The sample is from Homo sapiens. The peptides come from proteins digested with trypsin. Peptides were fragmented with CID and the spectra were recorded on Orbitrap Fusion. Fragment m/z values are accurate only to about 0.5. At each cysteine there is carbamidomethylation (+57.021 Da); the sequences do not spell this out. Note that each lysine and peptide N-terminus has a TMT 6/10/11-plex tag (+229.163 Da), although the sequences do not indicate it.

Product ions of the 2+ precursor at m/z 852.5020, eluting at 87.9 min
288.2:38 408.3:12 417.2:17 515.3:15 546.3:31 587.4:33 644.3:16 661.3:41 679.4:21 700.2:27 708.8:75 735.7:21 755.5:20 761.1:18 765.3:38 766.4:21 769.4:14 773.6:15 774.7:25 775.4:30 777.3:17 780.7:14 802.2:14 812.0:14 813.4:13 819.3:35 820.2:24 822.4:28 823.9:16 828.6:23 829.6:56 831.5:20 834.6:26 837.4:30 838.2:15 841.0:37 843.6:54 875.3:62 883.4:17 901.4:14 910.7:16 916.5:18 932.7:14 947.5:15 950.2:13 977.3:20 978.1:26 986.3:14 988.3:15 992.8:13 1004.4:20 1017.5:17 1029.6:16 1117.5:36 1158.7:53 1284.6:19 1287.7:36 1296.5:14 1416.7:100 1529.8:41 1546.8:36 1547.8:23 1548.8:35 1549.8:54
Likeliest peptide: KIESLEEEIR
Probability correct: 99%
Chemical formula: C69[13C]8H132N16[15N]2O24
Calculated monoisotopic mass: 1702.9871 Da
Mass error: +1.4 ppm
Explained intensity: 41%
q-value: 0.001
Species: Homo sapiens
Measured neutral mass: 1702.989 Da
Ion assignments:
ion	m/z
b8	1416.7
b8²⁺	708.8
y7	875.3
b3	829.6
prec-H2O²⁺	843.6
b6	1158.7
b9	1529.8
y2	288.2
b7	1287.7
y9	1117.5
b1	587.4
y4	546.3
y8	1004.4
b4	916.5
y3	417.2
b5	1029.6
b5²⁺	515.3